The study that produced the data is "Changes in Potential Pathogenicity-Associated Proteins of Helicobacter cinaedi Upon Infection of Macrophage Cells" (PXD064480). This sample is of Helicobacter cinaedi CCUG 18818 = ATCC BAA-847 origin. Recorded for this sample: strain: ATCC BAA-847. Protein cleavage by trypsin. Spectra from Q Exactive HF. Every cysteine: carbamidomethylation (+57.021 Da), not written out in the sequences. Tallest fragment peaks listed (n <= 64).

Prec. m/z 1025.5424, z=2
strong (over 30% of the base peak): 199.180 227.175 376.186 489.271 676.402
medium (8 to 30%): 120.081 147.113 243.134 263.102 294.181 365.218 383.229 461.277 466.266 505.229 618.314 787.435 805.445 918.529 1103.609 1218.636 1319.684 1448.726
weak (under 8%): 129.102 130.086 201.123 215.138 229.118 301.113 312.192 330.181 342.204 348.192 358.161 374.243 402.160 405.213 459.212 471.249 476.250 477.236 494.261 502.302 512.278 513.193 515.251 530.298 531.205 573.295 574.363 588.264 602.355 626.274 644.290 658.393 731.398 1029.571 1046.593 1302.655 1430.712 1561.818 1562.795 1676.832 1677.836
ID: IIFDIETDGQIEPLTAFK
Estimated confidence: secure, 99%
Mods: none | Theoretical neutral mass: 2049.0670 Da | Precursor mass error: +1.6 ppm | Intensity explained: 90% | Backbone bonds with an ion: 15 of 17 | Species: Helicobacter cinaedi | Neutral mass: 2049.070 Da
Ion assignments: imm(F) = 120.081, y1-H2O = 129.102, y1-NH3 = 130.086, y1 = 147.113, a2 = 199.180, internal DI-CO = 201.123, internal LT = 215.138, b2 = 227.175, internal DI = 229.118, internal IE = 243.134, internal FD = 263.102, y2 = 294.181, internal DGQ = 301.113, internal PLT = 312.192, y3-NH3 = 348.192, internal DIE = 358.161, y3 = 365.218, b3 = 374.243, internal IFD = 376.186, internal PLTA = 383.229, internal TDGQ = 402.160, a4 = 461.277, y4 = 466.266, b4 = 489.271, internal FDIE = 505.229, internal PLTAF = 530.298, a5 = 574.363, b5 = 602.355, y6-H2O = 658.393, y6 = 676.402, b6 = 731.398, y7-H2O = 787.435, y7 = 805.445, y8 = 918.529, y9-NH3 = 1029.571, y9 = 1046.593, y10 = 1103.609, y11 = 1218.636, y12-NH3 = 1302.655, y12 = 1319.684, y13-H2O = 1430.712, y13 = 1448.726, y14 = 1561.818, y15 = 1676.832, y15 iso1 = 1677.836